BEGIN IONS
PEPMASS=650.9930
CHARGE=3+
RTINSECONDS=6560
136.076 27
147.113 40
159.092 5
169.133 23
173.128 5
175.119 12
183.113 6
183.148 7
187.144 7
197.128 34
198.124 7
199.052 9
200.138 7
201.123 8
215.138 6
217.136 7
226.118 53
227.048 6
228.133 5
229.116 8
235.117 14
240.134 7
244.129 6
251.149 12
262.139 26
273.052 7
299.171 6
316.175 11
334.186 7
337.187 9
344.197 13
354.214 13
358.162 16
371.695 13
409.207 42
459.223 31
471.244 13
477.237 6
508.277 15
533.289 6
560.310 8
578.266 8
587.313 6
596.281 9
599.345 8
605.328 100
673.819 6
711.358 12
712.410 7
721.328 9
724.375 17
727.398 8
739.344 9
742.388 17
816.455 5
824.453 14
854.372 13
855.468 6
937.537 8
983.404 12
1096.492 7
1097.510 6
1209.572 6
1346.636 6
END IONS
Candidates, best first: {"C[+39.9949]EPQKLDELLHPVFDK": 0.75}
Precursor neutral mass: 1949.957 Da
Interpreted peaks:
mz,ion
147.113,y1
169.133,int PV-CO
197.128,int PV
198.124,int PQ-CO
201.123,int LD-CO
226.118,int PQ
229.116,int LD
235.117,int HP
244.129,y2-H2O
251.149,int LH
262.139,y2
273.052,b2
334.186,int HPV
344.197,int PVF
354.214,int PQK
358.162,int LDE
371.695,y6 2+
409.207,y3
459.223,int PVFD
471.244,int LDEL
508.277,y4
560.310,y14 3+
587.313,y5-H2O
596.281,b10-H2O 2+
605.328,y5
673.819,b11 2+
721.328,b6-H2O
724.375,y6-H2O
727.398,y12 2+
739.344,b6
742.388,y6
854.372,b7
855.468,y7
983.404,b8
1096.492,b9
1209.572,b10
1346.636,b11

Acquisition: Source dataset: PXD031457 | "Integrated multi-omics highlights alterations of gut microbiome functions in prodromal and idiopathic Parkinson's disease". Conditions of this sample: organism: human gut metagenome; material: feces. Proteins were subjected to digestion with trypsin. Spectrometer: Q Exactive HF.